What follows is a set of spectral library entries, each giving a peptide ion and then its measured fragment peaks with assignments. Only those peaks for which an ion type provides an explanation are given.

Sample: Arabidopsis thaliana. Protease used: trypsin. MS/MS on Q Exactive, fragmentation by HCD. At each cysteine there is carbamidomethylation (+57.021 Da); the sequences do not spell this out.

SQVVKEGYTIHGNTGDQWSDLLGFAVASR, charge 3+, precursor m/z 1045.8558
216.098 = 100 <b2>
315.166 = 60 <b3>
333.188 = 12 <y3>
414.237 = 15 <b4>
503.290 = 11 <y5>
650.356 = 17 <y6>
671.374 = 11 <b6>
707.383 = 63 <y7>
820.462 = 38 <y8>
843.908 = 12 <b16^2>
933.549 = 28 <y9>
1000.963 = 10 <b18^2>
1015.989 = 10 <y19^2>
1016.490 = 16 <y19^2+i>
1048.584 = 22 <y10>
1087.580 = 9 <b10-18>
1102.015 = 18 <b20^2>
1105.574 = 15 <b10>
1135.613 = 46 <y11>
1242.644 = 13 <b11>
1321.670 = 25 <y12>
1361.669 = 24 <y25^2>
1411.207 = 19 <y26^2>
1432.726 = 11 <y13-17>
1449.760 = 20 <y13>
1722.847 = 18 <y16>
1893.917 = 23 <y18>
Estimated probability: 99%

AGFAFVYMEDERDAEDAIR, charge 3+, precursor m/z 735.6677
175.119 = 21 <y1>
276.133 = 51 <b3>
347.172 = 21 <b4>
359.239 = 47 <y3>
474.262 = 14 <y4>
537.760 = 38 <y9^2>
674.343 = 18 <y6>
725.318 = 26 <y12^2>
806.851 = 71 <y13^2>
856.375 = 75 <y14^2>
929.909 = 74 <y15^2>
930.417 = 100 <y15^2+i>
965.429 = 59 <y16^2>
Estimated probability: 99%

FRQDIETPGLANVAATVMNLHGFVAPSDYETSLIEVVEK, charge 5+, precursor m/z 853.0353
300.119 = 49 <PSD internal>
371.155 = 18 <APSD internal>
375.224 = 24 <y3>
453.245 = 28 <PGLAN internal>
474.292 = 26 <y4>
547.263 = 23 <b4>
552.311 = 20 <PGLANV internal>
579.302 = 20 <b10^2>
592.222 = 32 <PSDYE internal>
603.334 = 43 <y5>
614.815 = 20 <b11^2>
660.347 = 22 <b5>
671.841 = 25 <b12^2>
672.342 = 25 <b12^2+i>
716.419 = 100 <y6>
721.376 = 57 <b13^2>
789.389 = 48 <b6>
829.506 = 45 <y7>
862.436 = 17 <a7>
872.421 = 34 <b7-18>
890.436 = 92 <b7>
916.530 = 50 <y8>
1017.584 = 74 <y9>
1044.507 = 59 <b9>
1157.590 = 29 <b10>
1228.627 = 24 <b11>
1291.662 = 17 <b24^2>
1511.757 = 21 <y13>
Estimated probability: 99%